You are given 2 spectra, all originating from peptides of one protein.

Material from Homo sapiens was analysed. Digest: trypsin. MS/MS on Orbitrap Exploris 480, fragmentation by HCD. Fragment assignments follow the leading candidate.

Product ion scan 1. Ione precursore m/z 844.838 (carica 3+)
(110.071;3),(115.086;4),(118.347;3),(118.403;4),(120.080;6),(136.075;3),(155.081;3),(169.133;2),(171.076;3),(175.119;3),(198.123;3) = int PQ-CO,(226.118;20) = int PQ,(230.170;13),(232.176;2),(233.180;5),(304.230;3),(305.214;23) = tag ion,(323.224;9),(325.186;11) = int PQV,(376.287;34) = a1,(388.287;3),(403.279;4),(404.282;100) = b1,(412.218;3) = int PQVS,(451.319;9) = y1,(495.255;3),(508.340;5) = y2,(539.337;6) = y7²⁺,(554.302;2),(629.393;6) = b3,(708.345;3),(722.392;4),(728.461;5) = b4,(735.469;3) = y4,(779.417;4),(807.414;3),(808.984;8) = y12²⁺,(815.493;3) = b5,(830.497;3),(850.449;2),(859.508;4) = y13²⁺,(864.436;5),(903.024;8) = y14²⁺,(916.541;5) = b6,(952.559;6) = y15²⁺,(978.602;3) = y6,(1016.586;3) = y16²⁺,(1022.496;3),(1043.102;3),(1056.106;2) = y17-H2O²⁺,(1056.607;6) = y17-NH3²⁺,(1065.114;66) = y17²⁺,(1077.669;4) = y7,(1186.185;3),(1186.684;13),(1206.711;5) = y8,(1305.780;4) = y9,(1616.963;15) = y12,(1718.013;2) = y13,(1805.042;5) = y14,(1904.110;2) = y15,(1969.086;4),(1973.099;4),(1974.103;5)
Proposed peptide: [TMTpro]-VPQVSTPTLVEVSRNLGK[TMTpro] [99%]

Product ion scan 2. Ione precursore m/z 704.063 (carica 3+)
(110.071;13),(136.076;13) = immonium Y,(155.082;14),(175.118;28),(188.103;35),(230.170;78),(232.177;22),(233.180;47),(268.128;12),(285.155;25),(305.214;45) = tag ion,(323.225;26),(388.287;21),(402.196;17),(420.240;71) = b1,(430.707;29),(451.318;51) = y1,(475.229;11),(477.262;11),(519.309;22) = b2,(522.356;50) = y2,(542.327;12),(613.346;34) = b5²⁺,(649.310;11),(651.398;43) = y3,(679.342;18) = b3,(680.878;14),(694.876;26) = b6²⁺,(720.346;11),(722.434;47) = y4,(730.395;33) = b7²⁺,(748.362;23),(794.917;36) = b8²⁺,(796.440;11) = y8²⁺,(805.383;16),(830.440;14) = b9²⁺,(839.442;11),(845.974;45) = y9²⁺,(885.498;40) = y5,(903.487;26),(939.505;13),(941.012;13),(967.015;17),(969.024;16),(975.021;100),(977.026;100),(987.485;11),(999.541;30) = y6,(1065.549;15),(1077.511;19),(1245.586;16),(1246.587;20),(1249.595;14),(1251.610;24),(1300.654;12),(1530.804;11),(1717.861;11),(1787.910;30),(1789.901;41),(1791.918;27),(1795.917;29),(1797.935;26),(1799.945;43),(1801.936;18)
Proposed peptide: [TMTpro]-DVC[Carbamidomethyl]K[TMTpro]NYAEAK[TMTpro] [99%]

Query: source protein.
Albumin (ALB, P02768).

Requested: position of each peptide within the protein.
DVCKNYAEAK (338-347), VPQVSTPTLVEVSRNLGK (439-456).

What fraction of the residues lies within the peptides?
28 of 609 amino acid residues (5%).